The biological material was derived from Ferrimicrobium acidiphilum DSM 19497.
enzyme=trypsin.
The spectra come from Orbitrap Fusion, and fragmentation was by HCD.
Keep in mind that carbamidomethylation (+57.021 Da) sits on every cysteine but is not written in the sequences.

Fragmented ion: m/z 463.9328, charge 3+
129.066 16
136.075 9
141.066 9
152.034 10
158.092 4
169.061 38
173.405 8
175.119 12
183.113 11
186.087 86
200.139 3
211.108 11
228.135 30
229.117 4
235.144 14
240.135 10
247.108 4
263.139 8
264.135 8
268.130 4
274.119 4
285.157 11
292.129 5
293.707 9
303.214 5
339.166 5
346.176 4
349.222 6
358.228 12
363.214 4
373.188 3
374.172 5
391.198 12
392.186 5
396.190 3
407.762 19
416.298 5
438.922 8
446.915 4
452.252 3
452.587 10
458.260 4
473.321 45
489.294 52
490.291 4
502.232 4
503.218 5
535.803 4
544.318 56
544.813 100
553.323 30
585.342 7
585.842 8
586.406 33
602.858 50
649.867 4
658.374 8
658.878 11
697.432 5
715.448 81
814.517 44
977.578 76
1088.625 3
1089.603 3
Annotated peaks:
y1	175.119
y2	303.214
y3	416.298
y4	473.321
y5	586.406
y5^2	293.707
y6	715.448
y6^2	358.228
y7	814.517
y7^2	407.762
y8	977.578
y8^2	489.294
y9^2	553.323
y10^2	602.858
b2	186.087
b3	285.157
y3-NH3^2	200.139
y6-H2O	697.432
y6-H2O^2	349.222
y9-H2O^2	544.318
y9-NH3^2	544.813
y11-NH3^2	658.374
b2-NH3	169.061
b3-NH3	268.130
b4-NH3	396.190
a2	158.092
precursor-NH3^3	458.260
int. VE-H2O	211.108
int. QV	228.135
int. VE	229.117
int. YV-CO	235.144
int. YV	263.139
int. QY-CO	264.135
int. QY	292.129
int. YVE-H2O	374.172
int. VQY	391.198
int. YVE	392.186
imm. Y	136.075
y11-NH3^2 iso1	658.878
Assignment: GQVQYVELGLKR
Probability: 0.99
Lower-ranked matches: none in contention
PTMs: none
Formula: C62H104N18O18
Mass error: -0.7 ppm
Matched intensity: 86%
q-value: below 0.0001
Neutral mass: 1388.777 Da
Stretches of unproven order: G1-Q2